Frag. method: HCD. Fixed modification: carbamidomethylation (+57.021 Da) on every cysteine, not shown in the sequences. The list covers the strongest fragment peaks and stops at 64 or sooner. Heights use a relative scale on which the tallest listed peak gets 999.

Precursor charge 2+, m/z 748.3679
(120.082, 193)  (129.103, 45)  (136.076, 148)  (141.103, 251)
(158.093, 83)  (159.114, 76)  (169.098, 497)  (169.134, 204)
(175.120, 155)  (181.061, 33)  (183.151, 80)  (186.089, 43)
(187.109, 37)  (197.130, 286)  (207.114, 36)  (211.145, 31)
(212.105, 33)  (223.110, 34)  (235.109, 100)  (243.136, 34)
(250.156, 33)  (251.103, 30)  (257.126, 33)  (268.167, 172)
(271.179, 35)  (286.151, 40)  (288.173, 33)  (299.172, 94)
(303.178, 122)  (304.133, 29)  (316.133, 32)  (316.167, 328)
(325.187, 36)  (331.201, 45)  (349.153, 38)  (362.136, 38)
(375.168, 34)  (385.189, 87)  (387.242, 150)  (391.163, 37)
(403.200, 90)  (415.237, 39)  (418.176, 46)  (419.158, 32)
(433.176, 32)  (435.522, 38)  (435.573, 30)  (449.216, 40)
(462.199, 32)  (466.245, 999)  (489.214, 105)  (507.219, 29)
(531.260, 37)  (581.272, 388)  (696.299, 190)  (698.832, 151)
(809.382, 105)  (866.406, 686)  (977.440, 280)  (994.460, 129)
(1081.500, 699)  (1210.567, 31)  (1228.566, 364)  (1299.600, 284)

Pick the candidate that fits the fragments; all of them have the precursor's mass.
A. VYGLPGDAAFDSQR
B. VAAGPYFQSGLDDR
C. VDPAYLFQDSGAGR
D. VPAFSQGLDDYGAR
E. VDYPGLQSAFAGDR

Option: D; peptide: VPAFSQGLDDYGAR.

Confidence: firm
Fragment matches: F immonium = 120.082, Y immonium = 136.076, internal PA-28 = 141.103, y1-17 = 158.093, internal PA = 169.098, a2 = 169.134, y1 = 175.120, internal QG = 186.089, b2 = 197.130, internal FS-28 = 207.114, internal FS = 235.109, b3-18 = 250.156, b3 = 268.167, y3-17 = 286.151, internal QGL = 299.172, y3 = 303.178, internal PAF = 316.167, a4 = 387.242, internal PAFS = 403.200, b4 = 415.237, y4-17 = 449.216, y4 = 466.245, internal PAFSQ = 531.260, y5 = 581.272, y6 = 696.299, y13^2 = 698.832, y7 = 809.382, y8 = 866.406, y9-17 = 977.440, y9 = 994.460, y10 = 1081.500, y11-18 = 1210.567, y11 = 1228.566, y12 = 1299.600